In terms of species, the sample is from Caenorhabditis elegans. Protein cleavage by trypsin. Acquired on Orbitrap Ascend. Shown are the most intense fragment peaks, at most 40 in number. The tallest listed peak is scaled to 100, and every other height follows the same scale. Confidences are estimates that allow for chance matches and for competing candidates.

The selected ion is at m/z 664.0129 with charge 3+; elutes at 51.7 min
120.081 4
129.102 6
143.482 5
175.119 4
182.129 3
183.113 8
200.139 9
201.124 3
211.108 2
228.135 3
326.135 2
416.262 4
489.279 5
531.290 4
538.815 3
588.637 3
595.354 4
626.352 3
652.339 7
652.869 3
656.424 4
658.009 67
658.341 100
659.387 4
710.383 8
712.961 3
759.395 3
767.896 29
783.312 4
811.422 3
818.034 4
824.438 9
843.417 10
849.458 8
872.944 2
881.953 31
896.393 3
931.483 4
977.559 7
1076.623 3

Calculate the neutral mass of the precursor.
Mass (neutral) 1989.017 Da, computed as (m/z − 1.00728) × 3.

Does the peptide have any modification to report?
The answer is yes: oxidation to kynurenine on W11.

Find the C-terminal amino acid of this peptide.
Arginine (R).

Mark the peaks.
[(175.119, "y1 +R"), (416.262, "y3 +IQ"), (531.290, "y4 +D"), (659.387, "y5 +K"), (849.458, "y6 +W[+3.9949]"), (977.559, "y7 +K"), (489.279, "y7++"), (1076.623, "y8 +V"), (538.815, "y8++"), (595.354, "y9++ +I"), (652.869, "y10++ +D"), (710.383, "y11++ +D"), (767.896, "y12++ +D"), (824.438, "y13++ +L"), (881.953, "y14++ +D"), (931.483, "y15++ +V"), (228.135, "b2 +QV"), (872.944, "y14-H2O++"), (211.108, "b2-NH3"), (326.135, "b3-NH3"), (783.312, "b7-H2O"), (896.393, "b8-H2O"), (200.139, "a2"), (658.009, "p-H2O+++"), (658.341, "p-NH3+++")]

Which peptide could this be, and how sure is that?
QVDLDDDIVKW[+3.9949]KDIQR
Certainty: very likely, 90%

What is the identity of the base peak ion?
For m/z 658.341, the assignment is p-NH3+++: the whole peptide after loss of ammonia.

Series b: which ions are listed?
b2.

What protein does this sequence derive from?
Condensin complex subunit 1 (dpy-28, Q9U2M1), residues 190 to 205.

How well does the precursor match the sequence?
Computed m/z 664.0128, giving +0.1 ppm error.